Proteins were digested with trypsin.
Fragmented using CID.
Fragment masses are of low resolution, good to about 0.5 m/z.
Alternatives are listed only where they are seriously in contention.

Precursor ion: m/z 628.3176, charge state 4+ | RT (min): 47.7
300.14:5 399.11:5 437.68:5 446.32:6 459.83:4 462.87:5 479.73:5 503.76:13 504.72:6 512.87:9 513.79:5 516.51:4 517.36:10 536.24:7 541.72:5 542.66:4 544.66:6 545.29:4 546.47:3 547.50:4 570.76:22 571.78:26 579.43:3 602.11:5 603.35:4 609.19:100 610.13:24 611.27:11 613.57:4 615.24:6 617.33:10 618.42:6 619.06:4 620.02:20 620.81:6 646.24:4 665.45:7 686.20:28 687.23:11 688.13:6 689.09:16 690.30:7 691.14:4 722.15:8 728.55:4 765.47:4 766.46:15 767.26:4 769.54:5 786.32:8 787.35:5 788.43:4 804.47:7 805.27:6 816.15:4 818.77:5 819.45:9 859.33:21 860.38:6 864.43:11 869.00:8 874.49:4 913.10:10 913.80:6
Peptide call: KEEEVAPPAEEEKAVVEEAVEAK
ID confidence: 99%
Monoisotopic mass: 2509.2435 Da
Error: -0.9 ppm
Matched intensity: 37%
Cleavages seen: 7 of 22
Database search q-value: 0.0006
Observed mass: 2509.241 Da
Marked peaks:
300.14 5 ?
399.11 5 ?
437.68 5 ?
446.32 6 y4
459.83 4 ?
462.87 5 ?
479.73 5 ?
503.76 13 ?
504.72 6 ?
512.87 9 ?
513.79 5 ?
516.51 4 ?
517.36 10 y5
536.24 7 ?
541.72 5 ?
542.66 4 ?
544.66 6 ?
545.29 4 ?
546.47 3 ?
547.50 4 ?
570.76 22 ?
571.78 26 ?
579.43 3 ?
602.11 5 ?
603.35 4 ?
609.19 100 y17+++
610.13 24 ?
611.27 11 ?
613.57 4 ?
615.24 6 b5
617.33 10 ?
618.42 6 ?
619.06 4 ?
620.02 20 ?
620.81 6 ?
646.24 4 y6
665.45 7 ?
686.20 28 b6
687.23 11 b6 M+1
688.13 6 ?
689.09 16 b19+++
690.30 7 ?
691.14 4 ?
722.15 8 ?
728.55 4 ?
765.47 4 ?
766.46 15 b7-NH3
767.26 4 b7-NH3 M+1
769.54 5 ?
786.32 8 ?
787.35 5 ?
788.43 4 ?
804.47 7 ?
805.27 6 ?
816.15 4 ?
818.77 5 ?
819.45 9 ?
859.33 21 ?
860.38 6 ?
864.43 11 y16++
869.00 8 ?
874.49 4 y8
913.10 10 y17++
913.80 6 ?